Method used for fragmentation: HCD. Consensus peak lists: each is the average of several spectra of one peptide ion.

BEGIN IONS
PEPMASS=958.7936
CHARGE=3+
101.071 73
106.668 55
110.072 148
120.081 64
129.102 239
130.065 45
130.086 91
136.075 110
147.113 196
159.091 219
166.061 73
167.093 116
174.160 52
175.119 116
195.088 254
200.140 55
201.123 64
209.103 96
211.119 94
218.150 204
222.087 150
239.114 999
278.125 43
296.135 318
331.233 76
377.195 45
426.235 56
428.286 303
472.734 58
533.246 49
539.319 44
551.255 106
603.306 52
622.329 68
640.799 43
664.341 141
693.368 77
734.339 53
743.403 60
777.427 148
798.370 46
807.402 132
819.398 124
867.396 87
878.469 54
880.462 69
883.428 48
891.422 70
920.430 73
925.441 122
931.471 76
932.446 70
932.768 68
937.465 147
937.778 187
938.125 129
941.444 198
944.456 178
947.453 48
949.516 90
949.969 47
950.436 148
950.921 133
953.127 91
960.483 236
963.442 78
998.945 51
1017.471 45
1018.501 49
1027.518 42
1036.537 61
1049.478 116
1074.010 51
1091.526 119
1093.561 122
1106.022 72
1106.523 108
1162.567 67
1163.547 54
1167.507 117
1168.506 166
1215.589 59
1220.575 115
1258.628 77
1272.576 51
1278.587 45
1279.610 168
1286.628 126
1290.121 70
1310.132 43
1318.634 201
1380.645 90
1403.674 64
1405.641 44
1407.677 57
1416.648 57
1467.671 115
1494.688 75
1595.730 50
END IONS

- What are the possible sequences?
  THGPSALLTASGWQSTGMFHNASGM[Oxidation]LAK [0.99]

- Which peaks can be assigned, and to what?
  147.113 [y1] | 218.150 [y2] | 331.233 [y3] | 622.329 [y6] | 693.368 [y7] | 807.402 [y8] | 944.456 [y9] | 472.734 [y9²⁺] | 1091.526 [y10] | 1380.645 [y13] | 1467.671 [y14] | 734.339 [y14²⁺] | 891.422 [y16²⁺] | 963.442 [y18²⁺] | 998.945 [y19²⁺] | 1049.478 [y20²⁺] | 1106.022 [y21²⁺] | 1162.567 [y22²⁺] | 1290.121 [y25²⁺] | 1318.634 [y26²⁺] | 239.114 [b2] | 296.135 [b3] | 551.255 [b6] | 664.341 [b7] | 777.427 [b8] | 878.469 [b9] | 949.516 [b10] | 1036.537 [b11] | 1093.561 [b12] | 1407.677 [b14] | 1272.576 [b25²⁺] | 129.102 [y1-H2O] | 130.086 [y1-NH3] | 200.140 [y2-H2O] | 201.123 [y2-NH3] | 743.403 [y8-CH4SO] | 880.462 [y9-CH4SO] | 1027.518 [y10-CH4SO] | 1215.589 [y12-CH4SO] | 1403.674 [y14-CH4SO] | 1017.471 [y20-CH4SO²⁺] | 1074.010 [y21-CH4SO²⁺] | 1286.628 [y26-CH4SO²⁺] | 1310.132 [y26-NH3²⁺] | 278.125 [b3-H2O] | 533.246 [b6-H2O] | 883.428 [b18-H2O²⁺] | 211.119 [a2] | 937.465 [precursor-CH4SO³⁺] | 953.127 [precursor-NH3³⁺] | 167.093 [int HG-CO] | 195.088 [int HG] | 101.071 [Imm-Q] | 110.072 [Imm-H] | 120.081 [Imm-F] | 159.091 [Imm-W] | 1106.523 [y21²⁺ M+1]

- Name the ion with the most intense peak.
  Ion: b2. m/z: 239.114. Corresponds to the first 2 residues (TH), charge 1+.

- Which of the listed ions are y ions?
  y1, y2, y3, y6, y7, y8, y9, y10, y13, y14, y16, y18, y19, y20, y21, y22, y25 and y26.

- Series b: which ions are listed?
  b2, b3, b6, b7, b8, b9, b10, b11, b12, b14 and b25.

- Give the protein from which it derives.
  Trimethylamine-N-oxide reductase 1 (torA, P33225), residues 148 to 175.